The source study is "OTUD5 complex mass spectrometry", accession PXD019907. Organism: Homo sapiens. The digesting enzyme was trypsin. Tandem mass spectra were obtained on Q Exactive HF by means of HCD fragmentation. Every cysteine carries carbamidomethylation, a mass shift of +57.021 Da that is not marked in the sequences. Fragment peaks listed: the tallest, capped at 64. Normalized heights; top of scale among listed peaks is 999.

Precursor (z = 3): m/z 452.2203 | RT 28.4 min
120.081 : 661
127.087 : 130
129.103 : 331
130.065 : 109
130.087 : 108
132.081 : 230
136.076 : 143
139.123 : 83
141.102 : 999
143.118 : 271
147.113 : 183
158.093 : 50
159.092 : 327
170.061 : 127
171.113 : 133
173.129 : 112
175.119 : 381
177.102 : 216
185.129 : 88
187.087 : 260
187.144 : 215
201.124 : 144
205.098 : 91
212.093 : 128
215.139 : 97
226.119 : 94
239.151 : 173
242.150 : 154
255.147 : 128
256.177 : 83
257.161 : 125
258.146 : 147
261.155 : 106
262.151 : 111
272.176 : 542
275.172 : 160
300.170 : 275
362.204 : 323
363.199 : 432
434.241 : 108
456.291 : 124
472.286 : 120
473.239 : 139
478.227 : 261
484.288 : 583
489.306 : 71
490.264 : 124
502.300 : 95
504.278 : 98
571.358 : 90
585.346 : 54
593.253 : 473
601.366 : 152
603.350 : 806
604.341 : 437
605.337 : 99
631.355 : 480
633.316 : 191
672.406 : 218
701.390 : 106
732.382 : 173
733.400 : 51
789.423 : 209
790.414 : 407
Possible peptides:
  VRVEFMDDTSR 99%
Elemental formula: C56H91N17O20S; Calculated monoisotopic mass: 1353.6347 Da; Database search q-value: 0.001; Taxon: Homo sapiens; Observed mass: 1353.639 Da; Specificity: one end was not made by the enzyme; Residues the ladder does not order: V1-R2, V3-E4
Explained peaks:
- 175.119: y1
- 262.151: y2
- 363.199: y3
- 478.227: y4
- 593.253: y5
- 256.177: b2
- 484.288: b4
- 631.355: b5
- 158.093: y1-NH3
- 239.151: b2-NH3
- 120.081: b2-NH3++
- 456.291: a4